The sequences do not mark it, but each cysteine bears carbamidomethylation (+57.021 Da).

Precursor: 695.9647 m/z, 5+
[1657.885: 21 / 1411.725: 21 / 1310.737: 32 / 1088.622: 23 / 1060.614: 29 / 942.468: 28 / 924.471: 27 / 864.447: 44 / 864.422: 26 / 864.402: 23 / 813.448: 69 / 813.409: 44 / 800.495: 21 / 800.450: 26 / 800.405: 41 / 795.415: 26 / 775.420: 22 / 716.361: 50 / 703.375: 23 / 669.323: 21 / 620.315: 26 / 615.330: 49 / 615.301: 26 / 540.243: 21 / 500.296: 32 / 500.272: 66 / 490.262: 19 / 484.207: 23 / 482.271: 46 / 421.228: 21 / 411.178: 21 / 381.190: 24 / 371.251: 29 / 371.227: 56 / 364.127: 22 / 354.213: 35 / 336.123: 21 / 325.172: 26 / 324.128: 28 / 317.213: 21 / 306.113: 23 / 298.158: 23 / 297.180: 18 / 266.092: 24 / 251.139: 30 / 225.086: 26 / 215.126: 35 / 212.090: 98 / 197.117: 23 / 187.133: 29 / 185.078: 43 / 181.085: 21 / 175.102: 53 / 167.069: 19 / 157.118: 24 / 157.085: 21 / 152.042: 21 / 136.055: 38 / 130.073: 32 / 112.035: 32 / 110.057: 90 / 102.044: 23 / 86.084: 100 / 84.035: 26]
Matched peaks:
615.30,y5
716.36,y6
813.41,y7
942.47,y8
669.32,b6
354.21,y3-NH3
482.27,y4-H2O
795.42,y7-H2O
Possible sequences:
* TTIESHLTTTSDRITVLHADEVIEPTDEPVR	60%
* anything else	40%
Observed mass: 3474.787 Da

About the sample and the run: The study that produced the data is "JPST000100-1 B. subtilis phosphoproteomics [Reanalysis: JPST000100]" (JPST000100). Sample origin: Bacillus subtilis. Experimental condition: extract: phosphopeptide enrichment. Proteins were proteolysed with trypsin. The mass spectrometer used for acquisition was TripleTOF 5600.